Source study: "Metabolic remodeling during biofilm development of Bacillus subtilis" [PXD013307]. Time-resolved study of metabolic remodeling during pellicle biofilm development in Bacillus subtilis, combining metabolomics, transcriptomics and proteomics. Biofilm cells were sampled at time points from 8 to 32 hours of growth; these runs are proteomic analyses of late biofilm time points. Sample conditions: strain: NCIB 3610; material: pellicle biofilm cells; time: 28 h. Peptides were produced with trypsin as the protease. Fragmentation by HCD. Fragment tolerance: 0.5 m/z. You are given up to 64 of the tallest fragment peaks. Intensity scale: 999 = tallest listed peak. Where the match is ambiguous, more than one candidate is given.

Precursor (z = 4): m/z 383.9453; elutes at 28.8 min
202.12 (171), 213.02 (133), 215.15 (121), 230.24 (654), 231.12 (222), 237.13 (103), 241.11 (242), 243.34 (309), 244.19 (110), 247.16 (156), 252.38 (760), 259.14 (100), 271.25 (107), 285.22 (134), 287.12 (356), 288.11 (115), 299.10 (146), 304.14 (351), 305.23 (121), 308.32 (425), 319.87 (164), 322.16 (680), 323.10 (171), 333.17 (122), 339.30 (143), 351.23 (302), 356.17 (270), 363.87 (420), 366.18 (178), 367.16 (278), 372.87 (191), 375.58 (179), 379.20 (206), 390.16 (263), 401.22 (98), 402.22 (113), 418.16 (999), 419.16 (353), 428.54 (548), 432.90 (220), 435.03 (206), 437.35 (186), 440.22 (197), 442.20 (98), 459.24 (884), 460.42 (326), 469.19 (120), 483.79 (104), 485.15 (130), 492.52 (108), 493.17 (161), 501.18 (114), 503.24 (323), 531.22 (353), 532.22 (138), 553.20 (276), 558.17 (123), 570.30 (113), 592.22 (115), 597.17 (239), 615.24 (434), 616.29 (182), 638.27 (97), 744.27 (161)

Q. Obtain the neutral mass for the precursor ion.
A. A neutral mass of 1531.752 Da follows from (m/z − 1.00728) × 4.

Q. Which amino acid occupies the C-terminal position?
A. R = arginine.

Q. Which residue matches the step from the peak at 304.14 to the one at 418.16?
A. A residue mass of 114.04, that of asparagine (N), matches the observed gap of 114.02.

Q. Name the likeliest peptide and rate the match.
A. FRNIEEEGVHFR
Conf.: very high, 99%
Not ruled out: none

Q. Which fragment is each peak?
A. 322.16 y2+, 459.24 y3+, 230.24 y3++, 308.32 y5++, 744.27 y6+, 437.35 y7++, 304.14 b2+, 418.16 b3+, 531.22 b4+, 442.20 y3-NH3+, 287.12 b2-NH3+, 390.16 a3+, 372.87 y6++ or y9+++, 558.17 y9++ or y4+, 615.24 y5+ or y10++, 419.16 b3+ isotope, 460.42 y3+ isotope, 532.22 b4+ isotope